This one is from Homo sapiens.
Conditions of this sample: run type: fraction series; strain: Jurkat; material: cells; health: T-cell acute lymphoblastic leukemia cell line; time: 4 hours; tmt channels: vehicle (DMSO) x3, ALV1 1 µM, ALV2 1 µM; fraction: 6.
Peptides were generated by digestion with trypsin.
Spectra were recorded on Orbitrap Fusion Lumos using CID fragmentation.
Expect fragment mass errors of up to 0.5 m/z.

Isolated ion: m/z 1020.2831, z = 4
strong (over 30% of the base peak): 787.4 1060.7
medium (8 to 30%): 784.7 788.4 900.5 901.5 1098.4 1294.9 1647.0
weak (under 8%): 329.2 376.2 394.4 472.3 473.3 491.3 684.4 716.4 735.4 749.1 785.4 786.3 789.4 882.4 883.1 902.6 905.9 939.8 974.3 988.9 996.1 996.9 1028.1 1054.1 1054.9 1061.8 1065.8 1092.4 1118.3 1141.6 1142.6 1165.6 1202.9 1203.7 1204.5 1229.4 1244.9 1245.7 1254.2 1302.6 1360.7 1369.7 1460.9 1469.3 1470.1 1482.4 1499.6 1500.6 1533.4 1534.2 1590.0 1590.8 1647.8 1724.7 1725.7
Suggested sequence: [TMT6plex]-VPPPRS[Phospho]PQAQEAPVNIDEGLTGC[Carbamidomethyl]TIQLLPAQDK[TMT6plex]
Confidence in the match: 0.85
Matched intensity: 36%; Bond coverage: 8 of 32; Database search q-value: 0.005; From protein: Microtubule-associated protein 1A (MAP1A, P78559); Location: 1064-1096; Neutral mass: 4077.103 Da
Explained peaks: {"y1+": 376.2, "y5+": 787.4, "y5++": 394.4, "y6+": 900.5, "b11++": 749.1, "b12++": 784.7, "b15++": 939.8, "b18++": 1118.3, "b25++": 1469.3, "b27++": 1590.0, "y2-H2O+": 473.3, "y5+ isotope": 788.4, "y6+ isotope": 901.5}